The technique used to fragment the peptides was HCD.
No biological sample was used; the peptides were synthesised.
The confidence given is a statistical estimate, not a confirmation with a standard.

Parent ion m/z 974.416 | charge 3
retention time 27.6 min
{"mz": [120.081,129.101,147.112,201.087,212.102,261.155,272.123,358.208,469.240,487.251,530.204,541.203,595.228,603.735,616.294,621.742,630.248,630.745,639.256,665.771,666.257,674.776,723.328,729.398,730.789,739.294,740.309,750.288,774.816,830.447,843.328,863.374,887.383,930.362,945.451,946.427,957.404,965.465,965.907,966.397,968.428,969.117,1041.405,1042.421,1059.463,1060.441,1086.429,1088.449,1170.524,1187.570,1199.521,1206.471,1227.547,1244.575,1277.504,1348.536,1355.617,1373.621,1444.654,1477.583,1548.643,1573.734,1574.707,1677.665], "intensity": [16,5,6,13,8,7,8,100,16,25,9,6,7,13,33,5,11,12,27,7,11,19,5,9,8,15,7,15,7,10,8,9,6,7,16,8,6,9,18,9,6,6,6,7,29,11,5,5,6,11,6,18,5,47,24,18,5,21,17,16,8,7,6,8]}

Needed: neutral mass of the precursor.
Applying (m/z − 1.00728) × 3 yields 2920.226 Da.

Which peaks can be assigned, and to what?
imm F 120.081; y1-H2O 129.101; y1 147.112; int. AE 201.087; int. PN 212.102; y2 261.155; int. AAE 272.123; y3 358.208; y4-H2O 469.240; y4 487.251; b10^2 530.204; b5 541.203; b11-NH3^2 595.228; b11^2 603.735; y5 616.294; b12-H2O^2 630.248; b12-NH3^2 630.745; b12^2 639.256; b13-H2O^2 665.771; b13-NH3^2 666.257; b13^2 674.776; b14-NH3^2 730.789; b14^2 739.294; b15^2 774.816; b8 843.328; b9 930.362; y8 945.451; y10-NH3 1170.524; y10 1187.570; b11 1206.471; y11-NH3 1227.547; y11 1244.575; b12 1277.504; b13 1348.536; y12-H2O 1355.617; y12 1373.621; y13 1444.654; b14 1477.583; b16 1677.665

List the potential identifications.
DSSHNSTNSEFAAEAEGQNDTIEEPNK (confidence 0.99)

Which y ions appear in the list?
y1, y2, y3, y4, y5, y8, y10, y11, y12 and y13.